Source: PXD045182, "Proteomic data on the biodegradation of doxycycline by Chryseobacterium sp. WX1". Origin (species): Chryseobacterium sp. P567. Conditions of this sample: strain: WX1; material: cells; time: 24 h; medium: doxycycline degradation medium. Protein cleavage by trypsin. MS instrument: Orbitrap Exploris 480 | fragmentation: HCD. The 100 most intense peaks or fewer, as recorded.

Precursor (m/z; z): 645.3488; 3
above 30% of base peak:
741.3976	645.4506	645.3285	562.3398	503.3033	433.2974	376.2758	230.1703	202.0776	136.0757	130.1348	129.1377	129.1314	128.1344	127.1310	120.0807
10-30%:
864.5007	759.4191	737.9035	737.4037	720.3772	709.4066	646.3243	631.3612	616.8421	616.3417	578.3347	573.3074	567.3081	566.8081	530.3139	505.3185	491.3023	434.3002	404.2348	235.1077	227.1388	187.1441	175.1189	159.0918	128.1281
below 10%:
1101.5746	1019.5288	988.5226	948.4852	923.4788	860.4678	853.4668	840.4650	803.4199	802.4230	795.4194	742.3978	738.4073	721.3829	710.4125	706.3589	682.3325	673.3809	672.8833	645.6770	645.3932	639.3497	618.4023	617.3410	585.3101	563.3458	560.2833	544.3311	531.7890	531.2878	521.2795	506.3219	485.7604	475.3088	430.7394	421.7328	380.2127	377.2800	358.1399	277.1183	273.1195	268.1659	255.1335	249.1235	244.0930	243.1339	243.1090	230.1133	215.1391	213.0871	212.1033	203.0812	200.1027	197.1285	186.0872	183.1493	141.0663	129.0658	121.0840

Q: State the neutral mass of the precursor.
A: Taking the proton mass 1.00728 off the m/z and then multiplying by 3 gives 1933.025 Da.

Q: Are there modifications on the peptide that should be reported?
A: Yes. Modification(s): a TMT 6/10/11-plex tag on K16.

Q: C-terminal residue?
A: It is lysine (K).

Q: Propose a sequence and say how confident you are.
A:
1) TLGPIIEEVASDFEGK[+229.1629] 99%

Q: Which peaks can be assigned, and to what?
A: F immonium 120.08, F immonium isotope 121.08, reporter 127.13, reporter 128.13, reporter 128.13, reporter 129.13, reporter 129.14, reporter 130.13, a(2) 187.14, b(2)-H2O 197.13, b(2) 215.14, tag ion 230.17, internal LGP 268.17, y(1) 376.28, y(1) isotope 377.28, y(2) 433.30, y(2) isotope 434.30, y(3)-H2O 544.33, y(3) 562.34, y(3) isotope 563.35, precursor-H2O(3+) 639.35, y(4) 709.41, y(4) isotope 710.41, b(8) 853.47

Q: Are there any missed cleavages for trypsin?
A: It has none.

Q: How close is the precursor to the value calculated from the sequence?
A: The calculated m/z is 645.3488, so the error is -0.1 ppm.